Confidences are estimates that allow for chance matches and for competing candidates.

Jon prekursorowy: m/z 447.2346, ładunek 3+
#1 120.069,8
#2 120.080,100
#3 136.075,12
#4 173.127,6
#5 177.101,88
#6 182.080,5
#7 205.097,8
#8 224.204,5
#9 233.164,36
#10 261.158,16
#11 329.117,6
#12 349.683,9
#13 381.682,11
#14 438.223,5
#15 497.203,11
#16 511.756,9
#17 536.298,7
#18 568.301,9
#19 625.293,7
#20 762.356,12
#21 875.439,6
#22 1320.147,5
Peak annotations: 120.080 [immonium F], 177.101 [a2], 233.164 [int. FL-CO], 261.158 [int. FL], 136.075 [immonium Y], 762.356 [y6], 381.682 [y6^2], 497.203 [y4], 568.301 [y9^2], 511.756 [y8^2], 349.683 [y6-CH4SO^2], 205.097 [b2], 625.293 [y5], 536.298 [y9-CH4SO^2], 329.117 [y2], 875.439 [y7], 438.223 [y7^2], 182.080 [y1]
Call: GFLFIHKPAM(+15.99)Y
P(correct): 98%
Mods: oxidation on M10; Theoretical neutral mass: 1338.6795 Da; Explained intensity: 94%; Backbone bonds with an ion: 8 of 10; Species: Caenorhabditis elegans; Measured neutral mass: 1338.682 Da; Residues the ladder does not order: G1-F2, P8-A9

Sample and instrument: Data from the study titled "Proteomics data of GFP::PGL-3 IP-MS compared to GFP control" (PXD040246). Sampled organism(s): Caenorhabditis elegans. Sample details: material: embryos; treatment: heat stress (26 °C); extract: GFP-Trap immunoprecipitation. Proteolysis was carried out with trypsin. Mass spectrometer: Orbitrap Exploris 480. Fragmentation method: HCD.